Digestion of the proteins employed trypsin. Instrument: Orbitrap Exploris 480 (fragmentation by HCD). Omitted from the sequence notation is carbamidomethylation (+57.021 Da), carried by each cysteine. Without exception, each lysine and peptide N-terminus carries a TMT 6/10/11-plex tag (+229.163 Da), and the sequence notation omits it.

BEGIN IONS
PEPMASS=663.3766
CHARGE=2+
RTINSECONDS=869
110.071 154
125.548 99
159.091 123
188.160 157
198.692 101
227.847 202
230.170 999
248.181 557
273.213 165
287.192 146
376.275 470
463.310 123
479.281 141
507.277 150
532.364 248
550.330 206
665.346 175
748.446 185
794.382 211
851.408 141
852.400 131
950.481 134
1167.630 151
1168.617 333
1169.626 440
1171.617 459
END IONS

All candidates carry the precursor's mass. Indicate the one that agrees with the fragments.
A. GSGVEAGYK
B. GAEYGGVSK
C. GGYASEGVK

GGYASEGVK, choice C.

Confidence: 99%
Assigned peaks: 230.170 [cleaved tag], 376.275 [y1], 532.364 [y3], 794.382 [b6], 748.446 [y5], 665.346 [b5], 507.277 [b3], 287.192 [b1], 479.281 [a3], 851.408 [b7], 950.481 [b8]